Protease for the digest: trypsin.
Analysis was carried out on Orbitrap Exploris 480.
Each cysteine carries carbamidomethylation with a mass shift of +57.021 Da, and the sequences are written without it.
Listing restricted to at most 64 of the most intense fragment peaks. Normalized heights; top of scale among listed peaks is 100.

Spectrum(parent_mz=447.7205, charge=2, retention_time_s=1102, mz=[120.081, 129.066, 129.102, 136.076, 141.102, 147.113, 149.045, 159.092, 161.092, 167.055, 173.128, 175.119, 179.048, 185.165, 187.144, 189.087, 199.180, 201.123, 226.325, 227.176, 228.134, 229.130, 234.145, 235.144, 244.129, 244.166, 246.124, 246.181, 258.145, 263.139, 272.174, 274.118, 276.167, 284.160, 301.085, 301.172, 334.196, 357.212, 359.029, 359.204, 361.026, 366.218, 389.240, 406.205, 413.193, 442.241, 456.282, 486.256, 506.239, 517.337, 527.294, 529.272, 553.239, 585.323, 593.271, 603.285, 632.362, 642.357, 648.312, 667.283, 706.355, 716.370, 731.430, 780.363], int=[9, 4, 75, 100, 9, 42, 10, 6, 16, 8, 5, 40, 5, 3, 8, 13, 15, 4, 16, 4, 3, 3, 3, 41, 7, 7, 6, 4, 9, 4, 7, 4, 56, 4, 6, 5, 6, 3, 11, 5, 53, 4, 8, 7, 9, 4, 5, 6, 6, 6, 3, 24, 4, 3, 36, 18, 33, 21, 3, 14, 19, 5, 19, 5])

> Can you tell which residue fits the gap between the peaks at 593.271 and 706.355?
The step is 113.084; leucine or isoleucine (L/I) has residue mass 113.084 and matches it.

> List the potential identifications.
STLSM(+15.99)SPR
Confidence in the match: 99%
Alternative assignments: -

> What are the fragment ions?
175.12,y1
593.27,y5
529.27,y5-CH4SO
642.36,y6-CH4SO
706.36,y6
161.09,a2
189.09,b2
272.17,y2
506.24,y4
359.20,y3
442.24,y4-CH4SO
284.16,b3-H2O
Likely interfering peptide: YVDKLEK, charge 2, m/z 447.75; its peaks: y1 147.11, b2 263.14, y3 389.24, y4 517.34, y5 632.36, y6 731.43